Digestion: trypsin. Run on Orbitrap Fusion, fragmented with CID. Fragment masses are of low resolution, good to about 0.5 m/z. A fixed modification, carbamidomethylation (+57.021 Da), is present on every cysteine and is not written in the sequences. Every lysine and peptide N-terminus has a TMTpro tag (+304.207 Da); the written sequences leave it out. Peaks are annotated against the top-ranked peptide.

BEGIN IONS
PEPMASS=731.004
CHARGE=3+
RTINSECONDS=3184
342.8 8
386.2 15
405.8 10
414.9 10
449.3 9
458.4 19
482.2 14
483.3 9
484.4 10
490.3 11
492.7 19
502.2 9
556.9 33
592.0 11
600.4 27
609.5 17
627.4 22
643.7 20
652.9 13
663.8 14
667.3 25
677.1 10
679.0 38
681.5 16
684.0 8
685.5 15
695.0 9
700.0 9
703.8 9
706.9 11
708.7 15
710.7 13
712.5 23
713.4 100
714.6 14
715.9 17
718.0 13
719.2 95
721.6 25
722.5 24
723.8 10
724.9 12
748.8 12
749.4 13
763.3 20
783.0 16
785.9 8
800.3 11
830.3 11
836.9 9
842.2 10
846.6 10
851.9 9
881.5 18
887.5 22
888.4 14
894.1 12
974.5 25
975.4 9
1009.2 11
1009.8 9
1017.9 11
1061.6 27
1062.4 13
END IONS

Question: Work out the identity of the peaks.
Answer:
482.2,y4
667.3,y6 +GQ
830.3,y7 +Y
887.5,y8 +G
974.5,y9 +S
1061.6,y10 +S
490.3,b2 +GQ
627.4,b3 +H
342.8,b4 2+ +G
414.9,b6 2+ +SG
458.4,b7 2+ +S
652.9,b11 2+
681.5,b12 2+ +G
1009.2,b18 2+
556.9,b9-H2O 2+
609.5,b10 2+ or b3-H2O
888.4,y8 M+1
975.4,y9 M+1
1062.4,y10 M+1

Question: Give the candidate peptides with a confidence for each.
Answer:
#1 GQHGSGSSQSSGYGQYGSR: very strong, 99%

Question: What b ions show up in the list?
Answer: b2, b3, b4, b6, b7, b11, b12 and b18.

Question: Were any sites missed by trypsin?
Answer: No site was missed.

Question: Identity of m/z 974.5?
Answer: The m/z 974.5 peak is y9, meaning the last 9 residues (SGYGQYGSR), charge 1+.

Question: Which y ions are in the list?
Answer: y4, y6, y7, y8, y9 and y10.